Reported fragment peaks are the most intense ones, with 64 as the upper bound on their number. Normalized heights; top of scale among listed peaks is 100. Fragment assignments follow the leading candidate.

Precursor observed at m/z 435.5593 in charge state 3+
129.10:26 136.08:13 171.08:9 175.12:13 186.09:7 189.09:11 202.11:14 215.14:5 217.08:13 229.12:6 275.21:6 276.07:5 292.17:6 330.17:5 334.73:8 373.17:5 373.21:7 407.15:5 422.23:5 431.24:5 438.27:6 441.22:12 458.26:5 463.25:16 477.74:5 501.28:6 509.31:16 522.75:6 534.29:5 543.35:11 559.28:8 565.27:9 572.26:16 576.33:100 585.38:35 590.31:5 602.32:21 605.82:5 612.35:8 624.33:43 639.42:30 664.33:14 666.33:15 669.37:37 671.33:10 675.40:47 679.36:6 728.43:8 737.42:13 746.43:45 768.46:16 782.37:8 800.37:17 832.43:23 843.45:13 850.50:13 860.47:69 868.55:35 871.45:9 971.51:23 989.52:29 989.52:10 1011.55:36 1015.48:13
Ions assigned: y1 +R 175.12; y3 +C(+57.02)K 463.25; y4 +L 576.33; y5 +V 675.40; y6 +A 746.43; y7 +N 860.47; y8 +E 989.52; y10(2+) +DV 602.32; b2 +TD 217.08; y7-NH3 843.45; y7-NH3(2+) 422.23; y8-H2O 971.51; a2 189.09; int(VLC(+57.02)K) 501.28
Shortlist:
- TDVENAVLC(+57.02)KR, confident, 99%
PTMs: carbamidomethylation on C9
Elemental formula: C53H93N17O19S
Calculated mass: 1303.6554 Da
Precursor mass error: +0.5 ppm
Explained intensity: 37%
Order taken from the database: C9-K10

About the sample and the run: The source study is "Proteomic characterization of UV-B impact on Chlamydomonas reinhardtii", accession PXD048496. Species of origin: Chlamydomonas reinhardtii. The sample: material: cells, membrane-enriched pellet; treatment: control (UV-B blocked); time: 16 h; medium: High Salt Medium. Protein cleavage by trypsin. Instrument: Q Exactive HF.